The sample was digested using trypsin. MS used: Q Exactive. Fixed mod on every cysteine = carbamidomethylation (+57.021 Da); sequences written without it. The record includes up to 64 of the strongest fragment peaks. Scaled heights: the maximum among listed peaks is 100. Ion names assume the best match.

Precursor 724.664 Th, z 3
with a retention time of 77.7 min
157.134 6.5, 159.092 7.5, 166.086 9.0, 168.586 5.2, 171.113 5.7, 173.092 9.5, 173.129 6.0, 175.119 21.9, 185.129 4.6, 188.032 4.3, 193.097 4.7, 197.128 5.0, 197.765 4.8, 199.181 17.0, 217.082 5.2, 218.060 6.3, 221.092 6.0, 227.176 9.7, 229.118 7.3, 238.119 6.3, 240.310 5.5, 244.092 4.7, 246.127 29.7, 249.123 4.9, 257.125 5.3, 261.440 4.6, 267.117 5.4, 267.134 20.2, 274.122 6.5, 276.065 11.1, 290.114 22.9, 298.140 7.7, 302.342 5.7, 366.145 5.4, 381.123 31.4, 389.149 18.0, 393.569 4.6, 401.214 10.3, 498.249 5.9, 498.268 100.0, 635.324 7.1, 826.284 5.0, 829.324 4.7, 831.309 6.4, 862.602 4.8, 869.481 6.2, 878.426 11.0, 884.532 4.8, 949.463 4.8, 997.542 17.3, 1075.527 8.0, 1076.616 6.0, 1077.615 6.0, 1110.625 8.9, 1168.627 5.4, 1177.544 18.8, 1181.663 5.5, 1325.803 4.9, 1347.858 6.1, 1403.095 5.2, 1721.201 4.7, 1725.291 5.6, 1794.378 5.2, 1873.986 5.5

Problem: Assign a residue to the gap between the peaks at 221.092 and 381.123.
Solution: Subtraction gives 160.031, which matches the residue mass of cysteine (C) with carbamidomethylation (160.031).

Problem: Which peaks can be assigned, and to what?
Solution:
  159.092 immonium W
  175.119 y1
  193.097 a2
  221.092 b2
  381.123 b3
  389.149 int CID
  401.214 y3
  498.268 y4
  635.324 y5
  878.426 y7
  949.463 y8
  1177.544 y10

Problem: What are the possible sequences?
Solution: YGCIDCLINNAGWHPPER [almost certain]

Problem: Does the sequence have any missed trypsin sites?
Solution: It has none.

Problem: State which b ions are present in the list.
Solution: b2 and b3.